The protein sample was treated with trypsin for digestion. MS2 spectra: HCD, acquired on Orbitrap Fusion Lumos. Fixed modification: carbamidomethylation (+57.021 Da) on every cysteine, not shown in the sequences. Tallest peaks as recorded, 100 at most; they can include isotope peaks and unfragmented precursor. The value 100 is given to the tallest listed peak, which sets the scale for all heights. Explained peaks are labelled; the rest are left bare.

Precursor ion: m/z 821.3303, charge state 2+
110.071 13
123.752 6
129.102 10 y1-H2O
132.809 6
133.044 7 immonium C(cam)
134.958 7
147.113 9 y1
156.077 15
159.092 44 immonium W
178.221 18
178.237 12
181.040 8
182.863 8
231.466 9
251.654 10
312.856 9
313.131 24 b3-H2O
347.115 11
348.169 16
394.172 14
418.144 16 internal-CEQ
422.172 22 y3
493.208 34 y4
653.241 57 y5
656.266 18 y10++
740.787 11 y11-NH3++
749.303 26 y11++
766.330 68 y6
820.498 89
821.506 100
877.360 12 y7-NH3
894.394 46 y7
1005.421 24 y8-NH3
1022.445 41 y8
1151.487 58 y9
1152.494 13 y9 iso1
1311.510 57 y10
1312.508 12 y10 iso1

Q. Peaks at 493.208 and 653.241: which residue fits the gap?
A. A residue mass of 160.031, that of cysteine (C) with carbamidomethylation, matches the observed gap of 160.033.

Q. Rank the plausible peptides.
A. GSWCEQQLCACDK
Match confidence: 0.99

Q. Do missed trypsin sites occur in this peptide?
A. No missed cleavages.

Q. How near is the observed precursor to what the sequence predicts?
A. Compared with the calculated m/z (821.3264), the error amounts to +4.8 ppm.

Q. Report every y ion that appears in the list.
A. y1, y3, y4, y5, y6, y7, y8, y9, y10 and y11.